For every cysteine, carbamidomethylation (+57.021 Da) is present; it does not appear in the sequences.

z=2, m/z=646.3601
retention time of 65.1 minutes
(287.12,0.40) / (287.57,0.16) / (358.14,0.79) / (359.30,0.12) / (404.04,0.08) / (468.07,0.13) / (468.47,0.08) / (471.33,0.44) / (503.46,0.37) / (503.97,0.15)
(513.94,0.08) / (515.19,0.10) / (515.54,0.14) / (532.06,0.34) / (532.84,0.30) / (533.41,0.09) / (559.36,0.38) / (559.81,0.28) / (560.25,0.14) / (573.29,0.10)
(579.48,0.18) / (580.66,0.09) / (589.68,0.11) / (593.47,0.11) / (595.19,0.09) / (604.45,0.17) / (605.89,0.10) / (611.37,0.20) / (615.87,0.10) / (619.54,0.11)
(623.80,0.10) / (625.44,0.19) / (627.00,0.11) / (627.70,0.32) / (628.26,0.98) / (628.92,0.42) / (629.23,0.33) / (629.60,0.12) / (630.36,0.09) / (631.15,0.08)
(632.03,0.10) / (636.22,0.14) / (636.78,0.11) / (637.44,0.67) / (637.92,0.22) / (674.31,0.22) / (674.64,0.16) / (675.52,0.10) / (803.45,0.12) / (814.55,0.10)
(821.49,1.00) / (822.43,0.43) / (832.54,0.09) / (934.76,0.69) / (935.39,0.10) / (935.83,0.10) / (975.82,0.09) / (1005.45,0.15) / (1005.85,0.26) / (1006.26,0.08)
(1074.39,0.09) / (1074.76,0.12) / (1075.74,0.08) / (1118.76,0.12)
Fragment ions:
mz,ion
559.36,y5
674.31,y6
821.49,y7
934.76,y8
468.07,y8^2
1005.45,y9
503.46,y9^2
1118.76,y10
287.12,b2
358.14,b3
471.33,b4
1074.76,b9
637.44,p-H2O^2
359.30,b3+i
822.43,y7+i
1075.74,b9+i
First choice: (+42.01)-MLAIFDKNVAK (confident, 99%)
PTMs: acetylation on the N-terminus | Calculated monoisotopic mass: 1290.7006 Da | Backbone bonds with an ion: 7 of 10 | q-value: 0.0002 | From protein: Aluminum induced protein with YGL and LRDR motifs (At3g22850, Q9LIL3) | Residues: 1-11 | Species: Arabidopsis thaliana

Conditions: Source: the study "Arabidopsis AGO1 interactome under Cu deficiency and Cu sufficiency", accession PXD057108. The sample derives from Arabidopsis thaliana. Recorded for this sample: strain: Col-0; material: seedlings; time: 12 days growth; extract: Strep-Tactin affinity purification of TST-AGO1 complexes. Digestion was done with trypsin. Fragmentation was carried out by CID, with Orbitrap Fusion as the instrument. MS2 resolution: low (0.5 m/z tolerance).